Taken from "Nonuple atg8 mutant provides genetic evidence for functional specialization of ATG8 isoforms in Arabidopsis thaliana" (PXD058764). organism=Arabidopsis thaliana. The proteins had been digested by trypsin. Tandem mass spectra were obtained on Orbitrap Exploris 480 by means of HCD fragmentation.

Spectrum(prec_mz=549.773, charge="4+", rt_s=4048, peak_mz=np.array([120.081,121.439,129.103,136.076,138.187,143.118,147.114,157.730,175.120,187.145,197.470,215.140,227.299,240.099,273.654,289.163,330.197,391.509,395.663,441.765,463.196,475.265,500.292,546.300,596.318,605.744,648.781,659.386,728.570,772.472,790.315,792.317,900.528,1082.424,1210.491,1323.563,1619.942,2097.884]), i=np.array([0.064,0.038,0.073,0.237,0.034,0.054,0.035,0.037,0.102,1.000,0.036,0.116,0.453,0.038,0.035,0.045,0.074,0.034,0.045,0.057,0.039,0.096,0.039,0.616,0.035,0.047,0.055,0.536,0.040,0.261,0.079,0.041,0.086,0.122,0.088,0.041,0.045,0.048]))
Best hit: TLNDM(+15.99)RQEYEQLIAK(+58.01)NR
Match confidence: 75%
Measured neutral mass: 2195.063 Da
Marked peaks: 175.120: y1 | 289.163: y2 | 475.265: y3 | 546.300: y4 | 273.654: y4++ | 659.386: y5 | 330.197: y5++ | 772.472: y6 | 900.528: y7 | 215.140: b2 | 648.781: b10++ | 187.145: a2 | 136.076: Y immonium